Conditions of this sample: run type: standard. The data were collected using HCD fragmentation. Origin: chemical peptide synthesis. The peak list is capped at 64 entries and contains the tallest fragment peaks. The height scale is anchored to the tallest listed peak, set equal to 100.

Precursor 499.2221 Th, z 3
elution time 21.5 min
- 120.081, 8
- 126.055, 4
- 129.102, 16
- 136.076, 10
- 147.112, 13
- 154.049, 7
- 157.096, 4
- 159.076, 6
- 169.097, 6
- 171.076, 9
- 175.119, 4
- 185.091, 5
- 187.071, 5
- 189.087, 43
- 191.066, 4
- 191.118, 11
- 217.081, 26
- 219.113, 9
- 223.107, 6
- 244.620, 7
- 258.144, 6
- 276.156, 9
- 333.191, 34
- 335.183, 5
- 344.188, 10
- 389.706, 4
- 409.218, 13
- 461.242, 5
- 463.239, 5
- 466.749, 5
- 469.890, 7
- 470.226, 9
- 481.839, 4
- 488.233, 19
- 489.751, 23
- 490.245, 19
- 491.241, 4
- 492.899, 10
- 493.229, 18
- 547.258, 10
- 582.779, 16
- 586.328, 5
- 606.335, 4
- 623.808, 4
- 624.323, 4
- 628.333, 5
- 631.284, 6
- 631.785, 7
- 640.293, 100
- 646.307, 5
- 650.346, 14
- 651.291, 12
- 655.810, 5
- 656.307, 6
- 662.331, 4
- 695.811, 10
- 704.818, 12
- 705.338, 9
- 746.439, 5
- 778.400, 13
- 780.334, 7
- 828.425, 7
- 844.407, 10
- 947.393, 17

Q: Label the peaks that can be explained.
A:
ion	m/z
y1 +K	147.11
y2 +W	333.19
y8++	489.75
y9++ +D	547.26
y10++ +A	582.78
y11++ +D	640.29
y12++ +E	704.82
b2 +SE	217.08
y1-H2O	129.10
y11-H2O++	631.28
y11-NH3++	631.79
y12-H2O++	695.81
a2	189.09
int. DA-CO	159.08
int. DA	187.07
int. KE	258.14

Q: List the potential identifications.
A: {"SEDADSSVKEDWK": 0.99}

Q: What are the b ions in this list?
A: b2.

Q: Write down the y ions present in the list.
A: y1, y2, y8, y9, y10, y11 and y12.

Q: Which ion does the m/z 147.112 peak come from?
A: The peak at m/z 147.112 is y1: the last residue (K), charge 1+.